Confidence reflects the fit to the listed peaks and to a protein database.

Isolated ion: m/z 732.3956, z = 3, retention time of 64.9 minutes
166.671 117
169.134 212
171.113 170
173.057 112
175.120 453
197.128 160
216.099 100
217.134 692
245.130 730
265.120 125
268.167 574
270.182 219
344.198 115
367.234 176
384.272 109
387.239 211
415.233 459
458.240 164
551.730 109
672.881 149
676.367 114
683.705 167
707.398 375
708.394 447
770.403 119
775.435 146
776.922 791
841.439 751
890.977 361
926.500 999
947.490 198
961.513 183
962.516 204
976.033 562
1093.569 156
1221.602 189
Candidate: FPVAVEHAFGTTTIPARPQR - 0.90
PTMs: none
Molecular formula: C100H155N29O27
Monoisotopic mass: 2194.1647 Da
Error: +0.1 ppm
Share of listed intensity explained: 79%
Bond coverage: 8 of 19
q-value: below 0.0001
From protein: Periplasmic binding protein (Pden_3522, A1B7U8)
Neutral mass: 2194.165 Da
Order not shown by the fragments: F1-P2, F9-Q19
Fragment ions:
169.13	int PV-28
171.11	int VA
175.12	y1
197.13	int PV
217.13	a2
245.13	b2
268.17	int PVA
270.18	int VAV
344.20	b3
367.23	int PVAV
387.24	a4
415.23	b4
672.88	y12^2
707.40	y6-17
708.39	y13^2
776.92	y14^2
841.44	y15^2
890.98	y16^2
926.50	y17^2
976.03	y18^2

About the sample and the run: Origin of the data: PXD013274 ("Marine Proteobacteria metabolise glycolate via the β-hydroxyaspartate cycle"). Sample: Paracoccus denitrificans PD1222. Recorded for this sample: strain: PD1222; material: cells; time: mid-exponential phase; extract: SDS lysate, tryptic peptides (SP3). Cleavage enzyme: trypsin. Note that the instrument was Q Exactive.